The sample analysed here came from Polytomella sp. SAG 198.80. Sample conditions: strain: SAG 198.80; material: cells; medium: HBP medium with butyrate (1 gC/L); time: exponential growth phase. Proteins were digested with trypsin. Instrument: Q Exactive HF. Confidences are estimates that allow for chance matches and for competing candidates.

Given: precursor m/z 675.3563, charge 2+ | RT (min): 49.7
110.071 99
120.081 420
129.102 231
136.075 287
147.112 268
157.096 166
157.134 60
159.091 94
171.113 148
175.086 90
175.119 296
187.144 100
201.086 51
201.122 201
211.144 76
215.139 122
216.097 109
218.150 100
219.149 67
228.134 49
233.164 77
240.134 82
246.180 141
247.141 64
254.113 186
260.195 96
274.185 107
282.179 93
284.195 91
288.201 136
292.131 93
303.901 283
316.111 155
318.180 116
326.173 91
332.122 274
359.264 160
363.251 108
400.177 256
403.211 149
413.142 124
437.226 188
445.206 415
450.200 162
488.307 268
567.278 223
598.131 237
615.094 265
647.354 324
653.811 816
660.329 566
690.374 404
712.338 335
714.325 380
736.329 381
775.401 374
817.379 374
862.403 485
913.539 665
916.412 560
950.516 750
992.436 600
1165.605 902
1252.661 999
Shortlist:
  PSSQFLW(+15.99)ELVK	0.90
PTMs: oxidation on W7
Formula: C64H96N14O18
Mass error: -3.4 ppm
Explained intensity: 40%
Cleavages seen: 8 of 10
Precursor neutral mass: 1348.698 Da
Order taken from the database: S3-Q4, F5-L6
Fragment annotation:
ion	m/z
y1	147.11
y2	246.18
y3	359.26
y4	488.31
y5	690.37
y7	950.52
y9	1165.61
y10	1252.66
b4	400.18
b6	660.33
b7	862.40
y1-H2O	129.10
b3-H2O	254.11
a2	157.10
int(LW(+15.99)E)	445.21
imm(F)	120.08
imm(W)	159.09